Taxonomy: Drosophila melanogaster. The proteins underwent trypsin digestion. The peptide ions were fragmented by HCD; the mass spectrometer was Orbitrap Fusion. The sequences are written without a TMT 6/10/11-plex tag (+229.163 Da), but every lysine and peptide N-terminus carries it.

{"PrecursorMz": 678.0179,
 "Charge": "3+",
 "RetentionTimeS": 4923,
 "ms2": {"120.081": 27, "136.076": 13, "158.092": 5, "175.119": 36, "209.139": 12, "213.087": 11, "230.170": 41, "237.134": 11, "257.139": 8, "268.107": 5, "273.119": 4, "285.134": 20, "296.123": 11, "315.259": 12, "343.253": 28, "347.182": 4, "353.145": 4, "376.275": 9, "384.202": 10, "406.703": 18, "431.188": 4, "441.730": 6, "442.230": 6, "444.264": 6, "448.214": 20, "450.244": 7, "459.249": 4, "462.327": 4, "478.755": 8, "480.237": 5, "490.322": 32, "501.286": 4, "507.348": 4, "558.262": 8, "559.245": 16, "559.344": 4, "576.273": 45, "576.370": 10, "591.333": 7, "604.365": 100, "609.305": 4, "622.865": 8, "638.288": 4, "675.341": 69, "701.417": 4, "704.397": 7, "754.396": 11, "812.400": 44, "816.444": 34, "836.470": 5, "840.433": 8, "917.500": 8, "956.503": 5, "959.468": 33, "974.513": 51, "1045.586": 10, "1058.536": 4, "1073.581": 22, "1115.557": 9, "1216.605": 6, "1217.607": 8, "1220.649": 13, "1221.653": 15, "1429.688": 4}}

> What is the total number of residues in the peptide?
Number of residues: 16.

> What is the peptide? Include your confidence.
1. LFNPDTGVFHVQGTDR	0.99

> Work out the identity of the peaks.
Imm-F 120.081; y1-NH3 158.092; y1 175.119; internal HV-CO 209.139; internal PD 213.087; cleaved tag 230.170; internal HV 237.134; internal FH-CO 257.139; y2-NH3 273.119; internal FH 285.134; a1 315.259; b1 343.253; internal VFH 384.202; y7(2+) 406.703; y4-NH3 431.188; y4 448.214; a2 462.327; y8(2+) 480.237; b2 490.322; y5-H2O 558.262; y5-NH3 559.245; y5 576.273; a3 576.370; b3 604.365; y6 675.341; b4 701.417; y7 812.400; b5 816.444; b6 917.500; b7-H2O 956.503; y8 959.468; b7 974.513; a8 1045.586; y9 1058.536; b8 1073.581; y10 1115.557; y11 1216.605; y11 M+1 1217.607; b9 1220.649; b9 M+1 1221.653

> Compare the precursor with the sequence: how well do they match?
Calculation gives m/z 678.0198, hence an error of -2.9 ppm.